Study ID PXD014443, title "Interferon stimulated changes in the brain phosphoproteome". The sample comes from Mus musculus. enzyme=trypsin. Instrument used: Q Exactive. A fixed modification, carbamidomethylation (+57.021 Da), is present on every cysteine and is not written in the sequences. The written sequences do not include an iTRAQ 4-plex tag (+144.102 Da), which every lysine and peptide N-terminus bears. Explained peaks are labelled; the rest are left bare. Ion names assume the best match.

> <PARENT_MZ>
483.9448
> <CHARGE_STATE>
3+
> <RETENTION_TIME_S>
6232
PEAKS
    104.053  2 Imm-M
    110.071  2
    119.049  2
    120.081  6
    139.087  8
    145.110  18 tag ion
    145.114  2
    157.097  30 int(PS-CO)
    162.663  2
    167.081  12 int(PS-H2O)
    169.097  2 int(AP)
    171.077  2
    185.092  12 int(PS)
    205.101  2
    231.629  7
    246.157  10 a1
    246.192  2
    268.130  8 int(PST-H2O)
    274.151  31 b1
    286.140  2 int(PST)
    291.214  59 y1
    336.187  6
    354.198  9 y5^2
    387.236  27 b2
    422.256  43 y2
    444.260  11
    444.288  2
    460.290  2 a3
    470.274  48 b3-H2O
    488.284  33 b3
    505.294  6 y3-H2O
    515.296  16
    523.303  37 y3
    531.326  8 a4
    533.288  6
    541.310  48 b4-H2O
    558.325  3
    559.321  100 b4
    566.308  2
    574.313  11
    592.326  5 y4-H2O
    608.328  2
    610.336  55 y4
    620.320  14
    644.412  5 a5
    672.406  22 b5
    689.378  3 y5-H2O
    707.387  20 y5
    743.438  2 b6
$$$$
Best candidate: EITALAPSTMK
Probability correct: 0.99
Other possibilities: -
Chemical formula: C58[13C]6H112N14[15N]2O19S | Monoisotopic mass: 1448.8152 Da | Matched intensity: 86%